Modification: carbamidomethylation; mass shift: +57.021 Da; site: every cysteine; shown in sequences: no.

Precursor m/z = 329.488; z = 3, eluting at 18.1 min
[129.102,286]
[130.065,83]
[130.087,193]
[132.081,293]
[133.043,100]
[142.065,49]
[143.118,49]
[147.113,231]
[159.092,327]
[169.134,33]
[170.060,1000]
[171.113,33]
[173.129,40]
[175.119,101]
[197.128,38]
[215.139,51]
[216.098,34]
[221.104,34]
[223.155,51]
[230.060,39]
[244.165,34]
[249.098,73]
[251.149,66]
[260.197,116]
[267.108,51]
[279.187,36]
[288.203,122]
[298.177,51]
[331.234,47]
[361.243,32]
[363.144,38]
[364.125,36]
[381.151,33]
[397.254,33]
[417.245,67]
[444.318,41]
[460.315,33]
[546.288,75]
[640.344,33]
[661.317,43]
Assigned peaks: y1-H2O 129.102 | y1-NH3 130.087 | C(cam) immonium 133.043 | y1 147.113 | W immonium 159.092 | y2 260.197 | internal NEH-H2O 363.144 | internal NEH 381.151 | y3 397.254 | y5 640.344
Possible identities:
* WCNEHLK 0.99
Modifications: only the fixed ones; Calculated monoisotopic mass: 985.4440 Da; Share of listed intensity explained: 34%; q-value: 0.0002

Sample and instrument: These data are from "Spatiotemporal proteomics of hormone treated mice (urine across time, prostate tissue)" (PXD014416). The sample was sourced from Mus musculus. Sample details: material: prostate; treatment: untreated; time: 8 weeks. Protease for the digest: trypsin. Fragmentation by HCD; spectra measured on Q Exactive.